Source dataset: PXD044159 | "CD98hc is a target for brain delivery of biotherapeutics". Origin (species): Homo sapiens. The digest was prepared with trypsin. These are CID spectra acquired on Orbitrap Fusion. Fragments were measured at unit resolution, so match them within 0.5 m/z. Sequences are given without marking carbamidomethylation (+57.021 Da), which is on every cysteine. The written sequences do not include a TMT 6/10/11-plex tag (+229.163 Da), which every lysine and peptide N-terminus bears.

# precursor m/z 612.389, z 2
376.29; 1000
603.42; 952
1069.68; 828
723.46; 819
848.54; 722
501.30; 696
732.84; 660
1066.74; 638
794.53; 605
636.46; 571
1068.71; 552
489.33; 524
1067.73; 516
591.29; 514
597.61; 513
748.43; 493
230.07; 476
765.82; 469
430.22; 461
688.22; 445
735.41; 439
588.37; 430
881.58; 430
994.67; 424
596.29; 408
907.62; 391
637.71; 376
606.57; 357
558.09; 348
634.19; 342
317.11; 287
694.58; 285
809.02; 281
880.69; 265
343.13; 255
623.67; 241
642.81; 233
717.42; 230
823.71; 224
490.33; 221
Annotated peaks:
376.29 y1
489.33 y2
636.46 y3
723.46 y4
794.53 y5
907.62 y6
317.11 b1
430.22 b2
501.30 b3
588.37 b4
735.41 b5
848.54 b6
717.42 b5-18
603.42 precursor-18^2
490.33 y2 isotope
Possible sequences:
#1 SLASFIK | 50%
#2 SLASFLK | 50%
Measured neutral mass: 1222.763 Da